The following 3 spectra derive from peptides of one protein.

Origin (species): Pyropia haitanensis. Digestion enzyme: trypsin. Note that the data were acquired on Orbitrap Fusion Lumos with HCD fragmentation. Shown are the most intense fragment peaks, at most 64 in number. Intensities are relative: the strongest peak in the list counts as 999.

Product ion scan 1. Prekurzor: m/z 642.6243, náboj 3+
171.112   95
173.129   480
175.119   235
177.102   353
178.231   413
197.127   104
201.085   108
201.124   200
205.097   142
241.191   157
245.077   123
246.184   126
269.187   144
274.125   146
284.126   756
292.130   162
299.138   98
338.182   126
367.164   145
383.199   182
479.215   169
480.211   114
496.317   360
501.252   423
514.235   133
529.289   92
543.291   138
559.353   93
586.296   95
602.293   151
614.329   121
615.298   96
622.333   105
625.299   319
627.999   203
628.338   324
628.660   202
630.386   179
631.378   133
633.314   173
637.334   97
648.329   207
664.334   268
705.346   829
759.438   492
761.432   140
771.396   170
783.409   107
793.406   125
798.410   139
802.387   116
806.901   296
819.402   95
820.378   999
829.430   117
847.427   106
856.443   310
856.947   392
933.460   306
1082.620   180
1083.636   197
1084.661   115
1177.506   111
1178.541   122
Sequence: GFSLSGAEDELDGFYYR
Assignment confidence: secure
Competing matches: -
Fragment assignments: y6 at 820.378, y5 at 705.346, y3 at 501.252, a2 at 177.102, y7 at 933.460, y1 at 175.119, b3 at 292.130, b7-H2O at 602.293, b2 at 205.097, y2 at 338.182, y9 at 1177.506

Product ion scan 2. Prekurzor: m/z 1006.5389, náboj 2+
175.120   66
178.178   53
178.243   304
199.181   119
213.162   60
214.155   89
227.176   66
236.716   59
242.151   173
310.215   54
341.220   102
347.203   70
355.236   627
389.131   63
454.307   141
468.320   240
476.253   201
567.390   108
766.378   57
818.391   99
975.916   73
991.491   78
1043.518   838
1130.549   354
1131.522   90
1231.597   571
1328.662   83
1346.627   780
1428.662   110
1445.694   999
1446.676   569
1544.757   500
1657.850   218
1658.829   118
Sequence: LLQLVVDTSPQGGLDEATR
Assignment confidence: secure
Competing matches: -
Fragment assignments: y14 at 1445.694, y10 at 1043.518, y13 at 1346.627, b3 at 355.236, y12 at 1231.597, y15 at 1544.757, y11 at 1130.549, b4 at 468.320, y16 at 1657.850, y4 at 476.253, internal-LQ at 242.151, internal-LQLV at 454.307, a2 at 199.181, y14-NH3 at 1428.662, b5 at 567.390, internal-QLV at 341.220, internal-LQ-CO at 214.155, y3 at 347.203, y1 at 175.120, b2 at 227.176, internal-LV at 213.162

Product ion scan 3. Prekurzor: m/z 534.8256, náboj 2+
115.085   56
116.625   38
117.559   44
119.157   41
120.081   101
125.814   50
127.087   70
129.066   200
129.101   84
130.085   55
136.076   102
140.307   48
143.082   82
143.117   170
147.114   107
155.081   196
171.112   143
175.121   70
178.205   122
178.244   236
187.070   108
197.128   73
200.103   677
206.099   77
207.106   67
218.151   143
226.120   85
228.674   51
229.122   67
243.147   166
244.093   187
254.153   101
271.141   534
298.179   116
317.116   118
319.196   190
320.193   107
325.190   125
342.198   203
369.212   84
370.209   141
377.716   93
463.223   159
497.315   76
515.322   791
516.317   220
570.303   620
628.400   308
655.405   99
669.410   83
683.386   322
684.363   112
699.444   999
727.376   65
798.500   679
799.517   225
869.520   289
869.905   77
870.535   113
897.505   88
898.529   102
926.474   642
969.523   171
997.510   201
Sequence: GAAAVALPVTAK
Assignment confidence: secure
Competing matches: -
Fragment assignments: y7 at 699.444, y5 at 515.322, y8 at 798.500, b3 at 200.103, b4 at 271.141, y6 at 628.400, b2 at 129.066, y3 at 319.196, internal-AV-CO at 143.117, a4 at 243.147, y2 at 218.151, internal-AV at 171.112, b5 at 370.209, internal-PVT at 298.179, y1 at 147.114, internal-PVTA at 369.212, y1-H2O at 129.101, internal-AA at 143.082, y5-H2O at 497.315, internal-PV at 197.128, internal-AA-CO at 115.085, y1-NH3 at 130.085

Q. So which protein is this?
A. Lipoxygenase (lox, J7JU42).

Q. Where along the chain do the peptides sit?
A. GAAAVALPVTAK (94-105), LLQLVVDTSPQGGLDEATR (372-390), GFSLSGAEDELDGFYYR (675-691).

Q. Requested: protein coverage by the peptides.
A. That is 48 of 898 residues, so 5%.